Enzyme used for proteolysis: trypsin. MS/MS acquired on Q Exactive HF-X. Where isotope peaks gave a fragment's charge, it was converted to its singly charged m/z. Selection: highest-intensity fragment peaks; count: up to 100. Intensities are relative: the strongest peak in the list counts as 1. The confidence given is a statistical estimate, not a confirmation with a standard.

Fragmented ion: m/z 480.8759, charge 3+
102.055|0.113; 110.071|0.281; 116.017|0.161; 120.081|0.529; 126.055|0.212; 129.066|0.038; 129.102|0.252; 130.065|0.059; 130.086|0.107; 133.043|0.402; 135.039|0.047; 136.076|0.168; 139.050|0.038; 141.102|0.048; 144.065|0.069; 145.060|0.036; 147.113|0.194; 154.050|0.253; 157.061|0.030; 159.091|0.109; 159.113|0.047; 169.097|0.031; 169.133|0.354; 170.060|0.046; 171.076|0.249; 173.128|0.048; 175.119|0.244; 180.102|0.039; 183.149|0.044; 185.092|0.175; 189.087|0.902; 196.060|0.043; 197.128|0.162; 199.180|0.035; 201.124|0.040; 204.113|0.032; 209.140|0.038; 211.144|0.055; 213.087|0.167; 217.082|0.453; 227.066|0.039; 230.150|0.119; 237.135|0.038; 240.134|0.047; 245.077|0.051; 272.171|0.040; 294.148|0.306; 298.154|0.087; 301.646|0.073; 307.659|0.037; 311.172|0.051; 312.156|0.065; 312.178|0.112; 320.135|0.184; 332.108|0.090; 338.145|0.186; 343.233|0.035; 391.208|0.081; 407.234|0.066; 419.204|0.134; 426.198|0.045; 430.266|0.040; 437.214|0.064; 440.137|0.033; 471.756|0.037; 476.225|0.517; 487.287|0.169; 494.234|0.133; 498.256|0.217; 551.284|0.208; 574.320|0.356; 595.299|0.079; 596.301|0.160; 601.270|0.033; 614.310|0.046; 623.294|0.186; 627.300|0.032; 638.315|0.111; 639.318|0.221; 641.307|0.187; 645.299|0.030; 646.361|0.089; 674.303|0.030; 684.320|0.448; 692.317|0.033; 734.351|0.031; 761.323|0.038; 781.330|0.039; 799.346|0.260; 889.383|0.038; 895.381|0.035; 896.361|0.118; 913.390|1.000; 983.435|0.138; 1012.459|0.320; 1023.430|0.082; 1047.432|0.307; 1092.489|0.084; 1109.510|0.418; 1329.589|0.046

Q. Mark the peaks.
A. {"E immonium": 102.055, "H immonium": 110.071, "W immonium": 159.091, "y1": 175.119, "a2": 189.087, "b2": 217.082, "internal PVN": 311.172, "internal DPV": 312.156, "y2": 312.178, "b3": 332.108, "internal DPVN": 426.198, "y3": 498.256, "y4": 627.300, "y5": 684.320, "y6-H2O": 781.330, "y6": 799.346, "y7-H2O": 895.381, "y7-NH3": 896.361, "y7": 913.390, "y8": 1012.459, "y9-NH3": 1092.489, "y9": 1109.510}

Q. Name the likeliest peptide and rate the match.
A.
1) SEDPVNDGEWHR | very strong, 99%

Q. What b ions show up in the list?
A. b2 and b3.

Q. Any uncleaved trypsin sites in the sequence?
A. The peptide contains none.

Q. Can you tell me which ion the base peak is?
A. At m/z 913.390 the ion is y7, which denotes the last 7 residues (NDGEWHR), charge 1+.

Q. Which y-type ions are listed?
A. y1, y2, y3, y4, y5, y6, y7, y8 and y9.